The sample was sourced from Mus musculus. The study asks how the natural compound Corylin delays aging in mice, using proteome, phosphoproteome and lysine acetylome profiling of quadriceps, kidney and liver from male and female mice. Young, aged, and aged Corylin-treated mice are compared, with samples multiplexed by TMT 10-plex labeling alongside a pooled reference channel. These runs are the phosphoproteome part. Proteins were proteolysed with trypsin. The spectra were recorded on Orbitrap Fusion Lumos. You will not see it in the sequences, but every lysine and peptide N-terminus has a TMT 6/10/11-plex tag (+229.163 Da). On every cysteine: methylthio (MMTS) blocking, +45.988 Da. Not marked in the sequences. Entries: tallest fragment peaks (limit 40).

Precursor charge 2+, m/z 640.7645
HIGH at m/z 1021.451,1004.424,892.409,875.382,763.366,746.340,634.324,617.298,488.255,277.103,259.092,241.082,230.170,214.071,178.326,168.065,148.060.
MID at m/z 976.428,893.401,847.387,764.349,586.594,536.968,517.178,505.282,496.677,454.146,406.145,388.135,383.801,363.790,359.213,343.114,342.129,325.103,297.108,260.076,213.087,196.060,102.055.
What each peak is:
y1: 148.060
y2: 277.103
y3: 406.145
b1: 359.213
b2: 488.255
b3: 617.298
b4: 746.340
b5: 875.382
b6: 1004.424
y2-H2O: 259.092
y3-H2O: 388.135
y4-H2O: 517.178
a5: 847.387
a6: 976.428
imm E: 102.055
cleaved tag: 230.170
Call: EEEEEEEE
Confidence: confident, 99%
PTMs: only the fixed ones
Elemental formula: C48[13C]4H78N9[15N]O27
Calculated monoisotopic mass: 1279.5142 Da
Share of listed intensity explained: 52%
Cleavages seen: 7 of 7
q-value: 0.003
Peptide ends: one end was not made by the enzyme
Residues whose order the peaks leave open: none